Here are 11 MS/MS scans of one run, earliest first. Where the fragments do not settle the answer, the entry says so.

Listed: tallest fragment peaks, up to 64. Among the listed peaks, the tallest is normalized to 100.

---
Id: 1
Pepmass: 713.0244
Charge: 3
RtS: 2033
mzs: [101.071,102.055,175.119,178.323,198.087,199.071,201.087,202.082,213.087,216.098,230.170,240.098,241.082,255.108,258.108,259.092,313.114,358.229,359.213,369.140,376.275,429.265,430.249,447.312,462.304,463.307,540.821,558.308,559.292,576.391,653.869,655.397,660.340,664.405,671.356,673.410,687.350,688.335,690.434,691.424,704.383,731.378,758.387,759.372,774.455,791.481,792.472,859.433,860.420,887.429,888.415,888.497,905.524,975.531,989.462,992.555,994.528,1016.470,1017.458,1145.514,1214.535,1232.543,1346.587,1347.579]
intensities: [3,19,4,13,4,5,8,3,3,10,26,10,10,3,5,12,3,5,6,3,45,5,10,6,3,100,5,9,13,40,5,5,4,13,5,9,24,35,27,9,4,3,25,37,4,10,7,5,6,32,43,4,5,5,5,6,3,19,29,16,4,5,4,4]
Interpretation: [+229.1629]-Q[+0.9840]AEEAEEQSNTNLSK[+229.1629]
Chance of being right: 85%
Lower-ranked matches: [+229.1629]-QAEEAEEQ[+0.9840]SNTNLSK[+229.1629] [10%]
Fragment matches for the leading candidate: Q immonium 101.071, E immonium 102.055, internal QS-18 198.087, internal AE 201.087, internal SN 202.082, internal QS 216.098, whole tag 230.170, internal EQ-18 240.098, internal EE-18 241.082, internal EQ 258.108, internal EE 259.092, b1 359.213, y1 376.275, b2 430.249, y2 463.307, b3 559.292, y3 576.391, a4 660.340, y4-17 673.410, b4 688.335, y4 690.434, a5 731.378, b5 759.372, y5-17 774.455, y5 791.481, a6 860.420, b6 888.415, y6-17 888.497, y6 905.524, y7-17 975.531, a7 989.462, y7 992.555, b7 1017.458, b8 1145.514, b9-18 1214.535, b9 1232.543, b10 1346.587, b10 M+1 1347.579

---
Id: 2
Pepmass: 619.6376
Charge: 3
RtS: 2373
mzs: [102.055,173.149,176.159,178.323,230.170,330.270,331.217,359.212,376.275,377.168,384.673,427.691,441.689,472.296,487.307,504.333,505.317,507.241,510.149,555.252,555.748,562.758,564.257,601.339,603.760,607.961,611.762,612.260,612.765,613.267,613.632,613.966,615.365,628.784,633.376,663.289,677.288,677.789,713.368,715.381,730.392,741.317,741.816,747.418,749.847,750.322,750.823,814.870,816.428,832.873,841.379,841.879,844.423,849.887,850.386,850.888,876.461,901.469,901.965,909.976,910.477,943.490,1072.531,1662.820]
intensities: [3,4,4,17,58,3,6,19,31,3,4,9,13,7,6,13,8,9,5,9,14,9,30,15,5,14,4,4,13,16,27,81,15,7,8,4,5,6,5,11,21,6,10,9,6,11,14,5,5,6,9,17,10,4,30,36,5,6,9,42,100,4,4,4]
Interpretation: [+229.1629]-ELENEVENEQK[+229.1629] plus a potassium ion in place of a proton (+37.956 Da), site not determined
Chance of being right: 90%
Fragment matches: E immonium 102.055, whole tag 230.170, a1 331.217, b1 359.212, y1 376.275, b2 472.296, y2-17 487.307, y2 504.333, y6^2+ 507.241, y7-18^2+ 562.758, b3 601.339, prec-18^3+ 613.632, prec-17^3+ 613.966, y3-18 615.365, y8^2+ 628.784, y3 633.376, b4 715.381, y4-17 730.392, y4 747.418, y10^2+ 749.847, a5 816.428, b5 844.423, b6 943.490

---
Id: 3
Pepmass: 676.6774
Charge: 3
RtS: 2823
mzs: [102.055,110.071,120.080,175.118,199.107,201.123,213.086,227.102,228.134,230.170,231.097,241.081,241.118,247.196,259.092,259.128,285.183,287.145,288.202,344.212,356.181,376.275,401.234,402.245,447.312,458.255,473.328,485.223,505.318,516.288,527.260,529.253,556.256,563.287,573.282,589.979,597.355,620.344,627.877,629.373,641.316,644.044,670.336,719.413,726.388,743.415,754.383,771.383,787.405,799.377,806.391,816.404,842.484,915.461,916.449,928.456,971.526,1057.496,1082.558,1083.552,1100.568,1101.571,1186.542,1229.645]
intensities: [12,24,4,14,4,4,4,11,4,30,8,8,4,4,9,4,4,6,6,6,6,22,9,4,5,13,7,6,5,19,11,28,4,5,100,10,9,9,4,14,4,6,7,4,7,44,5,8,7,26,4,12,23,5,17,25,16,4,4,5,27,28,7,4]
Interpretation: none found

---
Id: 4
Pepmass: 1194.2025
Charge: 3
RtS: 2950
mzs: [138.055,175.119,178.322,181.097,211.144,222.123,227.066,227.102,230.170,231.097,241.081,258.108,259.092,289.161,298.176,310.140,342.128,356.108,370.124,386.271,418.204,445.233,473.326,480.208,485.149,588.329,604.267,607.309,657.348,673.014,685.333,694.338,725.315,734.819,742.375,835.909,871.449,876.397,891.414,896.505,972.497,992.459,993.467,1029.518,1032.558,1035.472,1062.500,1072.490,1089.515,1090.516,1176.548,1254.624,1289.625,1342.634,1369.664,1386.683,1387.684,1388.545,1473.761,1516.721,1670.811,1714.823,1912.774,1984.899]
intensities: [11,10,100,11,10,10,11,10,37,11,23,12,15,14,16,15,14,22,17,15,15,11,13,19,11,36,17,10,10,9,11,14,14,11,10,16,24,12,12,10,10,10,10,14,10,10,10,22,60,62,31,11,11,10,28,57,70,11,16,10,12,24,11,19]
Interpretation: [+229.1629]-RSNSVDTGPSSSLS[+79.9663]T[+79.9663]PTEPLSPTSSLGEERN picked at isotope +2
Chance of being right: 10%
Lower-ranked matches: [+229.1629]-RSNSVDTGPS[+79.9663]SSLST[+79.9663]PTEPLSPTSSLGEERN picked at isotope +2 [5%]; [+229.1629]-RSNSVDTGPSS[+79.9663]SLST[+79.9663]PTEPLSPTSSLGEERN picked at isotope +2 [5%]; [+229.1629]-RSNSVDTGPS[+79.9663]S[+79.9663]SLSTPTEPLSPTSSLGEERN picked at isotope +2 [5%]
Fragment matches for the leading candidate: whole tag 230.170, y2 289.161, internal PLS 298.176, b1 386.271, y3 418.204, y5 604.267, b10-17^2+ 607.309, b4-17 657.348, y13-17^2+ 685.333, b12-17^2+ 694.338, b6-17 871.449, y8 891.414, b7-17 972.497, y9 992.459, y9 M+1 993.467, b8-17 1029.518, y10-17 1072.490, y10 1089.515, y10 M+1 1090.516, y11 1176.548, y12 1289.625, y13-17 1369.664, y13 1386.683, y13 M+1 1387.684

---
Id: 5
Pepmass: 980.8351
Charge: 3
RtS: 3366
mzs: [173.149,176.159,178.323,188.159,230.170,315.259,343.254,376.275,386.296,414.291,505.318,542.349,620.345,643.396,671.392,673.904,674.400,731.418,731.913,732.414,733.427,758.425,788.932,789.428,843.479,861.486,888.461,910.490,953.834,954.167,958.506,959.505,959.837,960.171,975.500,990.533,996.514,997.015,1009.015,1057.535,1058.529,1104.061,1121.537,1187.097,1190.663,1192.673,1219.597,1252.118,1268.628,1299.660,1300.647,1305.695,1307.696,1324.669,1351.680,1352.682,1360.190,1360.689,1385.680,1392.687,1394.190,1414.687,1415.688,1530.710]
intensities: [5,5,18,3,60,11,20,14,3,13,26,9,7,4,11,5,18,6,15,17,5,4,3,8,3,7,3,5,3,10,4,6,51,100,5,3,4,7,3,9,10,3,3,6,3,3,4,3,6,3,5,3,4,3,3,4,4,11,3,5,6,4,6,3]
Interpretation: [+229.1629]-LAQESTM[+31.9898]DVENDK[+229.1629]QQLDEK[+229.1629]
Chance of being right: 85%
Fragment matches: whole tag 230.170, a1 315.259, b1 343.254, y1 376.275, a2 386.296, b2 414.291, y2 505.318, b3 542.349, y3 620.345, a4 643.396, b4 671.392, y7^2+ 673.904, y8^2+ 731.418, y4 733.427, b5 758.425, y5-18 843.479, y5 861.486

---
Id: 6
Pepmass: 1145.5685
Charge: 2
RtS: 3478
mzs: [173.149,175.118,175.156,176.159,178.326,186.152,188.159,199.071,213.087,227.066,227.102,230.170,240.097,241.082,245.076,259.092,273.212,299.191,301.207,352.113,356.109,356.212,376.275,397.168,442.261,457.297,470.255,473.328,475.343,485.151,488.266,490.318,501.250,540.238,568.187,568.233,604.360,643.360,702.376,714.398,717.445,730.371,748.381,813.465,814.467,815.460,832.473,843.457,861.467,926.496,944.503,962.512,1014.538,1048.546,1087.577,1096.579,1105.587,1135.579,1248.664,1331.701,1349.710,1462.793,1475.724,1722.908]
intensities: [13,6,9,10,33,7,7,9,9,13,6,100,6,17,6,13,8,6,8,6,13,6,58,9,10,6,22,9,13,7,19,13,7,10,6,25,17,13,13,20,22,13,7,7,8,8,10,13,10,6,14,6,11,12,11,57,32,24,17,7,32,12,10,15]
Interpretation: [+229.1629]-SGNPYITLS[+79.9663]SQ[+0.9840]DINNK[+229.1629]
Chance of being right: 90%
Fragment matches: whole tag 230.170, b2-18 356.212, y1 376.275, b3-18 470.255, b3 488.266, y2 490.318, y3 604.360, y4 717.445, b5-18 730.371, b5 748.381, y5-18 814.467, y5 832.473, b6-18 843.457, b6 861.467, b7-18 944.503, b7 962.512, y7 1048.546, prec-98^2+ 1096.579, y10-98 1331.701, b12-98 1475.724

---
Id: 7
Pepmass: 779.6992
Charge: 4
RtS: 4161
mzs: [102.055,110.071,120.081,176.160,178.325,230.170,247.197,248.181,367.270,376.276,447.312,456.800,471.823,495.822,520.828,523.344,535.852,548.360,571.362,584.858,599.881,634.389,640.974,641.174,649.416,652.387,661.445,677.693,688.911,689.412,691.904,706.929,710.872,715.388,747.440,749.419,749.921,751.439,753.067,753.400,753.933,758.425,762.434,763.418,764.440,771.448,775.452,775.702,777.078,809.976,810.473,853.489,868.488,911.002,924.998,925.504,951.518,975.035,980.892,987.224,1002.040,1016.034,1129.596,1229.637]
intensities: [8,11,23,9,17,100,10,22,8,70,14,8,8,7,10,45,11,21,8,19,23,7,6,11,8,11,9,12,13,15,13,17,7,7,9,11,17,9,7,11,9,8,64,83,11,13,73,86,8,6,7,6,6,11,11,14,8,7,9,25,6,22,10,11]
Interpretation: [+229.1629]-T[-18.0106]K[+229.1629]LEQQVDDLEGSLEQEK[+229.1629]K[+229.1629]
Chance of being right: 60%
Lower-ranked matches: [+229.1629]-TK[+229.1629]LE[-18.0106]QQVDDLEGSLEQEK[+229.1629]K[+229.1629] [25%]
Fragment matches for the leading candidate: E immonium 102.055, whole tag 230.170, y2^2+ 367.270, y1 376.276, b4^2+ 456.800, y4^2+ 495.822, b5^2+ 520.828, b6^2+ 584.858, b7^2+ 634.389, y8^2+ 688.911, y8^2+ M+1 689.412, b8^2+ 691.904, b9^2+ 749.419, b9^2+ M+1 749.921, y10^2+ 809.976, y10^2+ M+1 810.473, y12^2+ 924.998, y12^2+ M+1 925.504

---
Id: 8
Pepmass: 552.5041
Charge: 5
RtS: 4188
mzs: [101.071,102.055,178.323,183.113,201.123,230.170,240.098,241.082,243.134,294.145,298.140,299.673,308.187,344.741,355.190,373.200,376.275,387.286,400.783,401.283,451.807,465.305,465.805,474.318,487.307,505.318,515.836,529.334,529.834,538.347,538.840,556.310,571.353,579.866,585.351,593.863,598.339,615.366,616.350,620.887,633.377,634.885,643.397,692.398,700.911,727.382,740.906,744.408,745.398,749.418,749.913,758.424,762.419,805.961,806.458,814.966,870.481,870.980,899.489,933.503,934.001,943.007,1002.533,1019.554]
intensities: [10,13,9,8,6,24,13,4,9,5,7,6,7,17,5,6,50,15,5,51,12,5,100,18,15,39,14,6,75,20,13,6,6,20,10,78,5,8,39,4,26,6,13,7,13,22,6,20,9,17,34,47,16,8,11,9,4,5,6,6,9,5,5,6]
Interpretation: [+229.1629]-TK[+229.1629]LEQQVDD[-18.0106]LEGSLEQEK[+229.1629]
Chance of being right: 45%
Lower-ranked matches: [+229.1629]-TK[+229.1629]LEQQVDDLE[-18.0106]GSLEQEK[+229.1629] [35%]
Fragment matches for the leading candidate: Q immonium 101.071, E immonium 102.055, internal SL-18 183.113, internal SL 201.123, whole tag 230.170, internal LE 243.134, y3-18^2+ 308.187, b2^2+ 344.741, y4-17^2+ 373.200, y1 376.275, b3^2+ 401.283, b4^2+ 465.805, y2-18 487.307, y2 505.318, b5^2+ 529.834, b6-17^2+ 585.351, b6^2+ 593.863, y3-18 615.366, y3-17 616.350, y3 633.377, b7-17^2+ 634.885, b7^2+ 643.397, b8-17^2+ 692.398, b8^2+ 700.911, b9-17^2+ 740.906, y4-18 744.408, y4-17 745.398, b9^2+ 749.418, y4 762.419, b10^2+ 805.961, b10^2+ M+1 806.458, b11^2+ 870.481, b11^2+ M+1 870.980, b13-18^2+ 933.503, b13-17^2+ 934.001, y7-17 1002.533, y7 1019.554

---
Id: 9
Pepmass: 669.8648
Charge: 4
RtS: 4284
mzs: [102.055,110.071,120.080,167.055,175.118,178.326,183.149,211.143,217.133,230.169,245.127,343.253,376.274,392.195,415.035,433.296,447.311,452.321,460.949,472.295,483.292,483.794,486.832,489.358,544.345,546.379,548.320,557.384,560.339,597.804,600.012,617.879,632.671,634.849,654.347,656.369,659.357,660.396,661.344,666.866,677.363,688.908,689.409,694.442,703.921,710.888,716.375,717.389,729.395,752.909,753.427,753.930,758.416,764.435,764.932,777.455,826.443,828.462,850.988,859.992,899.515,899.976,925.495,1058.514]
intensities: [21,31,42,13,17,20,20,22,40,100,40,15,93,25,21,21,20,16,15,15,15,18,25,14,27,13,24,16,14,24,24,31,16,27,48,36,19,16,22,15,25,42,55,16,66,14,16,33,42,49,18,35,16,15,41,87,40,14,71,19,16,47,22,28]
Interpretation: [+229.1629]-LEQQ[+0.9840]VDDLEGSLEQEK[+229.1629]K[+229.1629]
Chance of being right: 65%
Lower-ranked matches: [+229.1629]-LEQ[+0.9840]QVDDLEGSLEQEK[+229.1629]K[+229.1629] [35%]
Fragment matches for the leading candidate: E immonium 102.055, whole tag 230.169, b1 343.253, y1 376.274, b2 472.295, y5^2+ 560.339, y7^2+ 660.396, y8^2+ 688.908, y8^2+ M+1 689.409, b4 729.395, y9^2+ 753.427, b5 828.462, b7 1058.514

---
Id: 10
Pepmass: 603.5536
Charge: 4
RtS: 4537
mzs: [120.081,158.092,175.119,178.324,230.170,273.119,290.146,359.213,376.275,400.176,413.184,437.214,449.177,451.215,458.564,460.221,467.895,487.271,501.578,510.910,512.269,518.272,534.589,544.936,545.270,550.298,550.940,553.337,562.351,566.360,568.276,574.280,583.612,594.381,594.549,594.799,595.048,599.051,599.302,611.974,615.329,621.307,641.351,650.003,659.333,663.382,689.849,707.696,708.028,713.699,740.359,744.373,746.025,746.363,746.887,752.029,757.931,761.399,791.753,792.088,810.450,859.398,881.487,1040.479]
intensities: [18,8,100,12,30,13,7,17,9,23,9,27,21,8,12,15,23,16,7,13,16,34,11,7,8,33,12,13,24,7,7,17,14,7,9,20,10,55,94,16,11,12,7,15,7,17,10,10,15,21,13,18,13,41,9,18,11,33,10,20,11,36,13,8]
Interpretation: unassigned

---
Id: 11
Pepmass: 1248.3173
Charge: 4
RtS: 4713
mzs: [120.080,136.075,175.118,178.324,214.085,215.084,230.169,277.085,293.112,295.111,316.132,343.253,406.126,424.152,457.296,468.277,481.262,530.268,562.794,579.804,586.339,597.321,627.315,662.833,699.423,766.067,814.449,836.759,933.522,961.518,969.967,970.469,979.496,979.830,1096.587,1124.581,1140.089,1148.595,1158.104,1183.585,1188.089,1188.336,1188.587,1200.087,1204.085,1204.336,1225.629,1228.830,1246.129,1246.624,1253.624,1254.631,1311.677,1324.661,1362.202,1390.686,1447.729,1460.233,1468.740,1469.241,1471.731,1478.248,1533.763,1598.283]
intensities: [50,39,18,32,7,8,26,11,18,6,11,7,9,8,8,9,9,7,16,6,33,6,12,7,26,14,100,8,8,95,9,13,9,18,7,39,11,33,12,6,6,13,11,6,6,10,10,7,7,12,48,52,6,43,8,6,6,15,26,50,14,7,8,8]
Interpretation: [+229.1629]-LNEIDFYEAFMEEPMT[+79.9663]IPDK[+229.1629]PNS[+79.9663]EEEIVSFVEEHRR picked at isotope +2
Chance of being right: 90%
Lower-ranked matches: [+229.1629]-LNEIDFYEAFMEEPMT[+79.9663]IPDK[+229.1629]PNSEEEIVS[+79.9663]FVEEHRR picked at isotope +2 [5%]
Fragment matches for the leading candidate: F immonium 120.080, Y immonium 136.075, y1 175.118, whole tag 230.169, internal YE 293.112, b1 343.253, b2 457.296, y3 468.277, y8^2+ 530.268, y9^2+ 579.804, b3 586.339, y4 597.321, b4 699.423, b5 814.449, a6 933.522, b6 961.518, y16-98^2+ 969.967, y16-98^2+ M+1 970.469, a7 1096.587, b7 1124.581, y17-98^2+ 1148.595, y17-18^2+ 1188.587, a8 1225.629, b8 1253.624, y19-98^2+ 1254.631, b9 1324.661, b10 1471.731

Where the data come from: The biological source of the sample is Mus musculus. Recorded for this sample: strain: C57BL/6J; material: quadriceps muscle; extract: TiO2 phosphopeptide enrichment (acetyl-lysine flow-through); sex: female; mixed groups: young, aged, aged + Corylin, pooled reference. For digestion, trypsin was used. Instrument for these spectra: Orbitrap Fusion Lumos.